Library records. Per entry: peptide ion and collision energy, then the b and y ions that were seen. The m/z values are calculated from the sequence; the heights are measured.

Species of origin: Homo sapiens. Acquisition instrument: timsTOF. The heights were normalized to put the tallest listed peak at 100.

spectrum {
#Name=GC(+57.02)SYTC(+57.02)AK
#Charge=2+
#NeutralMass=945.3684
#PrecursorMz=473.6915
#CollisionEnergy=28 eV
mz | relative abundance % | Annotation
:-: | :-: | :-:
218.059 | 21 | b2
305.091 | 24 | b3
378.181 | 54 | y3
479.228 | 32 | y4
642.292 | 72 | y5
729.233 | 8 | b6
729.324 | 100 | y6
889.354 | 13 | y7
}

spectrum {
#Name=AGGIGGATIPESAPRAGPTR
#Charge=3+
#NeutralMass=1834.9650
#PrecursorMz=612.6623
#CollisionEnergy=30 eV
mz | relative abundance % | Annotation
:-: | :-: | :-:
299.171 | 73 | b4
356.193 | 79 | b5
413.214 | 100 | b6
413.238 | 51 | y8++
668.354 | 99 | b15++
712.386 | 49 | y14++
732.384 | 48 | b17++
740.897 | 52 | y15++
825.950 | 52 | y17++
1041.544 | 59 | y10
}

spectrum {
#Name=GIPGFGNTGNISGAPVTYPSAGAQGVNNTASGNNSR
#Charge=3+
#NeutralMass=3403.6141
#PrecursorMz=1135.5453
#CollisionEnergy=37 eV
mz | relative abundance % | Annotation
:-: | :-: | :-:
262.151 | 35 | y2
376.194 | 19 | y3
472.255 | 14 | b5
490.237 | 19 | y4
529.277 | 16 | b6
547.258 | 24 | y5
595.779 | 29 | y12++
634.290 | 39 | y6
643.320 | 12 | b7
659.808 | 24 | y13++
695.327 | 22 | y14++
705.327 | 15 | y7
723.838 | 30 | y15++
744.367 | 25 | b8
759.356 | 27 | y16++
801.389 | 11 | b9
806.375 | 17 | y8
851.399 | 100 | y18++
915.432 | 19 | b10
920.418 | 21 | y9
932.930 | 39 | y19++
983.454 | 61 | y20++
1028.516 | 49 | b11
1032.988 | 29 | y21++
1034.461 | 20 | y10
1081.515 | 59 | y22++
1115.548 | 10 | b12
1117.033 | 31 | y23++
1133.529 | 16 | y11
1145.544 | 14 | y24++
1172.569 | 14 | b13
1189.060 | 23 | y25++
1190.551 | 39 | y12
1243.607 | 8 | b14
1245.602 | 18 | y26++
1318.609 | 19 | y13
1340.659 | 22 | b15
1381.658 | 25 | y29++
1439.728 | 19 | b16
1446.668 | 11 | y15
1467.190 | 17 | y31++
1517.705 | 15 | y16
1540.724 | 7 | y32++
1540.775 | 9 | b17
1604.737 | 8 | y17
}

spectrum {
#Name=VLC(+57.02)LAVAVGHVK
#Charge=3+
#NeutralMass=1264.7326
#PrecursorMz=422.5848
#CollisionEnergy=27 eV
mz | relative abundance % | Annotation
:-: | :-: | :-:
373.190 | 35 | b3
383.240 | 64 | y3
440.262 | 54 | y4
486.274 | 60 | b4
539.330 | 39 | y5
557.312 | 43 | b5
610.367 | 100 | y6
709.436 | 34 | y7
780.473 | 19 | y8
893.557 | 44 | y9
}

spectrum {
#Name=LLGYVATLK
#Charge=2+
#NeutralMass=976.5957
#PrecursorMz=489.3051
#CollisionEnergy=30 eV
mz | relative abundance % | Annotation
:-: | :-: | :-:
260.197 | 26 | y2
361.245 | 23 | y3
432.282 | 49 | y4
447.260 | 7 | b4
531.350 | 9 | y5
694.413 | 22 | y6
718.413 | 33 | b7
751.435 | 100 | y7
864.519 | 32 | y8
}

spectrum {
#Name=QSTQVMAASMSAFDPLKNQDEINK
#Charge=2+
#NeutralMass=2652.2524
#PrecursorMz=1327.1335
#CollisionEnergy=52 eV
mz | relative abundance % | Annotation
:-: | :-: | :-:
317.146 | 100 | b3
503.282 | 74 | y4
618.309 | 36 | y5
860.411 | 52 | y7
1198.643 | 51 | y10
1460.738 | 25 | y12
}

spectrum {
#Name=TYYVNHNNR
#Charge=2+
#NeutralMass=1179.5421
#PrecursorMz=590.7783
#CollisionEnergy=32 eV
mz | relative abundance % | Annotation
:-: | :-: | :-:
265.118 | 14 | b2
403.205 | 16 | y3
428.182 | 19 | b3
527.250 | 16 | b4
540.264 | 21 | y4
641.293 | 9 | b5
654.307 | 100 | y5
753.375 | 25 | y6
778.352 | 10 | b6
892.395 | 16 | b7
916.438 | 21 | y7
1079.502 | 20 | y8
}

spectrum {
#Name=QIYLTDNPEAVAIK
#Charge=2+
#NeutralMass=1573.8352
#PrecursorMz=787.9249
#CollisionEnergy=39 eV
mz | relative abundance % | Annotation
:-: | :-: | :-:
405.213 | 100 | b3
501.340 | 81 | y5
727.435 | 29 | y7
734.372 | 41 | b6
841.478 | 62 | y8
956.505 | 69 | y9
1057.552 | 57 | y10
1170.636 | 30 | y11
1333.700 | 51 | y12
}

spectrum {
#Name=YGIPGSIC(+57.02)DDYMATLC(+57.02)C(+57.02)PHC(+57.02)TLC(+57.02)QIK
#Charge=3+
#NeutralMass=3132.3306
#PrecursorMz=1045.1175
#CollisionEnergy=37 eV
mz | relative abundance % | Annotation
:-: | :-: | :-:
334.176 | 52 | b3
431.229 | 32 | b4
488.250 | 78 | b5
575.282 | 35 | b6
688.366 | 61 | b7
738.814 | 87 | y11++
795.356 | 48 | y12++
963.424 | 72 | b9
1106.452 | 52 | b19++
1223.493 | 58 | y19++
1280.035 | 37 | y20++
1352.062 | 45 | y22++
1400.588 | 100 | y23++
}

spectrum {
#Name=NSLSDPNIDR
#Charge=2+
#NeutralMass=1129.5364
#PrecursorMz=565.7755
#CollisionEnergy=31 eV
mz | relative abundance % | Annotation
:-: | :-: | :-:
315.166 | 35 | b3
517.225 | 17 | b5
517.273 | 23 | y4
614.326 | 100 | y5
729.353 | 45 | y6
816.385 | 31 | y7
929.469 | 34 | y8
1016.501 | 33 | y9
}

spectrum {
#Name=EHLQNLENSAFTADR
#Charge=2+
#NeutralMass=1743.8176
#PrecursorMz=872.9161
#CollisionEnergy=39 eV
mz | relative abundance % | Annotation
:-: | :-: | :-:
267.109 | 69 | b2
380.193 | 56 | b3
462.231 | 51 | y4
508.251 | 46 | b4
622.294 | 35 | b5
680.336 | 27 | y6
735.378 | 94 | b6
864.421 | 100 | b7
881.411 | 58 | y8
978.464 | 20 | b8
1010.454 | 23 | y9
1065.496 | 23 | b9
1123.538 | 20 | y10
1237.581 | 41 | y11
1365.639 | 19 | y12
1455.686 | 23 | b13
}

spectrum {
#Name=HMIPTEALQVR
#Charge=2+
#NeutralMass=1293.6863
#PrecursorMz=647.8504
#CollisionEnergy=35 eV
mz | relative abundance % | Annotation
:-: | :-: | :-:
269.107 | 98 | b2
382.191 | 91 | b3
515.330 | 60 | y4
586.367 | 52 | y5
715.410 | 66 | y6
816.457 | 100 | y7
913.510 | 62 | y8
1026.594 | 54 | y9
1157.635 | 49 | y10
}